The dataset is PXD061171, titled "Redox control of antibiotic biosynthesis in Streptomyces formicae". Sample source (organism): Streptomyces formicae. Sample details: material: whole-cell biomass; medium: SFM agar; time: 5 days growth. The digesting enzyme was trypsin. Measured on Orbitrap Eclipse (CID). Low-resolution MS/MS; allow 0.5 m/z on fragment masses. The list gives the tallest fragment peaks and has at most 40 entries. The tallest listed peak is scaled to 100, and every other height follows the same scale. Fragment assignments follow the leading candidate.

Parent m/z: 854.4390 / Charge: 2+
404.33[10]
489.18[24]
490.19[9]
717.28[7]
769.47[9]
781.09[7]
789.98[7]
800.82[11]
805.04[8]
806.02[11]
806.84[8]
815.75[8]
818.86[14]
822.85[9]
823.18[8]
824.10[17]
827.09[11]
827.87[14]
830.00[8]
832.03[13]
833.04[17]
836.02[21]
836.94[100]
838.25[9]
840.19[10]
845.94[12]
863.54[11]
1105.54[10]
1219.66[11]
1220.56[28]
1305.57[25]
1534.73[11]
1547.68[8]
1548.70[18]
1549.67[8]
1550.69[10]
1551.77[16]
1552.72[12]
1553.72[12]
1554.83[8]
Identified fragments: 489.18 (y5) | 404.33 (b1 +[+304.2071]-V) | 1219.66 (b8) | 490.19 (y5 iso1)
Candidate: [+304.2071]-VTVEELEDAAGDR - probable, 85% or [+304.2071]-VTVDELEEAAGDR - outside chance, 5%
Molecular formula: C65[13C]7H119N17[15N]2O28; Monoisotopic mass: 1706.8647 Da; Mass error: -0.8 ppm; Share of listed intensity explained: 9%; Protein: Protein translocase subunit SecA (secA, A0A291Q9L4); Taxon: Streptomyces formicae; Order taken from the database: T2-D8, A9-R13